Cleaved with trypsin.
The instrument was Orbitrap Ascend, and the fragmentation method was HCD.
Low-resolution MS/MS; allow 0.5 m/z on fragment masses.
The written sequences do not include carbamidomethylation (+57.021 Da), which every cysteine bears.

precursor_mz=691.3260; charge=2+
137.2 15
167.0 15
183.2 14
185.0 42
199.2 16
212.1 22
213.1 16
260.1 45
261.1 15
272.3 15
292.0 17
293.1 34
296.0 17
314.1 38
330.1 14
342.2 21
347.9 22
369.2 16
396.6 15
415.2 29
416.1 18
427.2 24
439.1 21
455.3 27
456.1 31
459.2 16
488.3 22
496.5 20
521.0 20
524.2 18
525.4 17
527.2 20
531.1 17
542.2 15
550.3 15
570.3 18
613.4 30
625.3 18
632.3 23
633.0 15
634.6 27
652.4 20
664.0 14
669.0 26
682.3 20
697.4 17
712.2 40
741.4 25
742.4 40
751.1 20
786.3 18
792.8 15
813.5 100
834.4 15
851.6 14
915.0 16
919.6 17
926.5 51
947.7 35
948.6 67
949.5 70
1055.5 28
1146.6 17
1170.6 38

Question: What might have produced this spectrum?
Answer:
* NPDELAEALDER[Label:13C(6)15N(4)] (99%)

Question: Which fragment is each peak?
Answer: {"y1": 185.0, "b2": 212.1, "y2": 314.1, "b4-NH3": 439.1, "b4": 456.1, "y4-H2O": 524.2, "y4": 542.2, "y5": 613.4, "precursor-H2O++": 682.3, "y6": 742.4, "y7": 813.5, "y8": 926.5, "y9": 1055.5, "y10": 1170.6}

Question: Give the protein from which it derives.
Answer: PDZ domain-containing protein GIPC1 (GIPC1, O14908), residues 296 to 307.

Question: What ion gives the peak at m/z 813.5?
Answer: That's y7 at m/z 813.5, in other words the last 7 residues (AEALDER), charge 1+.